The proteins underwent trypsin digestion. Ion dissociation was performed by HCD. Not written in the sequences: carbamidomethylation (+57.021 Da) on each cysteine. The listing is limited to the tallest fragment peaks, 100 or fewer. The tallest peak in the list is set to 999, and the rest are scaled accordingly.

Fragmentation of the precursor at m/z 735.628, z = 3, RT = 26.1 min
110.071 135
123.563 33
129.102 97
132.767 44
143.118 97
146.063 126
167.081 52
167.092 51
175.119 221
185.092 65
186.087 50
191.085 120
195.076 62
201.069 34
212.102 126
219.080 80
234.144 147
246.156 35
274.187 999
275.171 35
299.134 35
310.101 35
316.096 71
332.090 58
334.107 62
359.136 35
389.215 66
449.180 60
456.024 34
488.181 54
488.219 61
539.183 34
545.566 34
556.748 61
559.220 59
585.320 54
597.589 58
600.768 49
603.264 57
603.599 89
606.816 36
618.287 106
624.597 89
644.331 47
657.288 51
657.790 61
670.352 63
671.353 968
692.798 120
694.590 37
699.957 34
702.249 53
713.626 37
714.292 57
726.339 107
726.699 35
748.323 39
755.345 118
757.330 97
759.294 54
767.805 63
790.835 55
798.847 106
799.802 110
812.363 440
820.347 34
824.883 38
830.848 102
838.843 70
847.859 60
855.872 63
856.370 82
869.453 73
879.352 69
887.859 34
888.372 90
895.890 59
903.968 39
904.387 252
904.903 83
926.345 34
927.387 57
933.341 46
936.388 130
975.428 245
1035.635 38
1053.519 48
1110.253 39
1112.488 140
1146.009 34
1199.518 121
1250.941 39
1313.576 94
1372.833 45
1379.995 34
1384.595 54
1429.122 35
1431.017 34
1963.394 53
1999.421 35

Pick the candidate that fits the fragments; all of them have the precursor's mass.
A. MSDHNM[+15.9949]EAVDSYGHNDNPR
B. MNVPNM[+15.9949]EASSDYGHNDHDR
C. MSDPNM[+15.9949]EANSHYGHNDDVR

It is C, MSDPNM[+15.9949]EANSHYGHNDDVR. The number of matched b and y ions is 4 for A, 1 for B and 21 for C.

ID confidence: 99%
Marked peaks: H immonium 110.071, y1 175.119, AN internal 186.087, a2 191.085, b2-H2O 201.069, PN internal 212.102, b2 219.080, y2 274.187, b3-H2O 316.096, b3 334.107, PNM[+15.9949] internal 359.136, y3 389.215, PNM[+15.9949]E internal 488.181, y8++ 488.219, y9++ 556.748, PNM[+15.9949]EA internal 559.220, y5 618.287, y16+++ 624.597, y11++ 657.288, y11++ 13C 657.790, y12++ 692.798, parent-CH4SO+++ 714.292, y13-H2O++ 748.323, y6 755.345, y13++ 757.330, y14-CH4SO++ 798.847, y7 812.363, y14++ 830.848, y15-NH3++ 879.352, y15++ 887.859, y16-CH4SO++ 904.387, y16-H2O++ 927.387, y16++ 936.388, y8 975.428, y9 1112.488, y10 1199.518, y11 1313.576, y12 1384.595